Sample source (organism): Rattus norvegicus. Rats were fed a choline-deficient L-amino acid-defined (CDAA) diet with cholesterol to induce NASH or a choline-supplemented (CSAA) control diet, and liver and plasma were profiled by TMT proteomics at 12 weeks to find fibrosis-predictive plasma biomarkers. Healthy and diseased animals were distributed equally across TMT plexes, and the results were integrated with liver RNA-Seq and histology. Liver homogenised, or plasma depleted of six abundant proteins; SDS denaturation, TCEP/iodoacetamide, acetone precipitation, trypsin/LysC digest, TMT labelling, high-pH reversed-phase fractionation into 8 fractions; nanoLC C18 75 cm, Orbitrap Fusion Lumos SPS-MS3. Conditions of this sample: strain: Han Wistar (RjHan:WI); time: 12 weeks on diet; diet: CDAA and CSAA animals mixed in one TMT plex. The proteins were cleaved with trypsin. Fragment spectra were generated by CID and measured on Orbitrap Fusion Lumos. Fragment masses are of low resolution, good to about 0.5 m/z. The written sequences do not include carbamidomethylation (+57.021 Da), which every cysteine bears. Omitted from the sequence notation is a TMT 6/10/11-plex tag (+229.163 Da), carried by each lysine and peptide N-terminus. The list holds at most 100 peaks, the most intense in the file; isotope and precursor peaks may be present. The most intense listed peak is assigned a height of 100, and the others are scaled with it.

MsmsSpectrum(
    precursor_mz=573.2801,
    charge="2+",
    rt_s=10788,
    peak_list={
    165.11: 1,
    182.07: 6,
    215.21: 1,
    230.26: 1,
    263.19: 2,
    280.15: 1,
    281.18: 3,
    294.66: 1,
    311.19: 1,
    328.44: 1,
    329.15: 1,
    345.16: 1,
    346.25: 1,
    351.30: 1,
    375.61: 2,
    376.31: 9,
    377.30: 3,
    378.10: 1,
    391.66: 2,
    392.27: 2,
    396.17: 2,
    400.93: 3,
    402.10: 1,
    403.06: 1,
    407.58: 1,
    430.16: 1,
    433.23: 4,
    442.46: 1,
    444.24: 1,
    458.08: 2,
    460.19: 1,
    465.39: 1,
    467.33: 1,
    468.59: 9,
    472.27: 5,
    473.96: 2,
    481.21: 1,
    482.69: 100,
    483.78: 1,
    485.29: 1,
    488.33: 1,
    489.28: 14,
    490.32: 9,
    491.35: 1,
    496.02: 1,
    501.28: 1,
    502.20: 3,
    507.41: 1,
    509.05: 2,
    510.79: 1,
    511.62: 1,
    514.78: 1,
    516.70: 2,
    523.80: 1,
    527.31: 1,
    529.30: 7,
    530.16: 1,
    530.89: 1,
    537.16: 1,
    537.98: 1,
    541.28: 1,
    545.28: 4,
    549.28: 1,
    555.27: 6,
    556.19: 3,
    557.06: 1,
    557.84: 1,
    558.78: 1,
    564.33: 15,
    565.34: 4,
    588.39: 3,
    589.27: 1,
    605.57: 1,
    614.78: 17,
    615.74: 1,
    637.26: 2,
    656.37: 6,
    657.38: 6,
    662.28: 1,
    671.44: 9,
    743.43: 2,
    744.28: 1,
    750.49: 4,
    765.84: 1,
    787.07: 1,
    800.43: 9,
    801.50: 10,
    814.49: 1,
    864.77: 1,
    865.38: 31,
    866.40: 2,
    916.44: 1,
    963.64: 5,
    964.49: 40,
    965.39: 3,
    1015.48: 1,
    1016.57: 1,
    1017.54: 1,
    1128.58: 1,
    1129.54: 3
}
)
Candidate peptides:
1. EDYLDVY (confidence 0.98)
PTMs: only the fixed ones
Formula: C50[13C]4H77N8[15N]O18
Mass error: -3.0 ppm
Explained intensity: 24%
Cleavages seen: 3 of 6
Cleavage: one end was not made by the enzyme
Fragment ions: 182.07 y1, 281.18 y2, 750.49 b4, 865.38 b5, 964.49 b6, 564.33 precursor-H2O(2+), 866.40 b5 iso1, 965.39 b6 iso1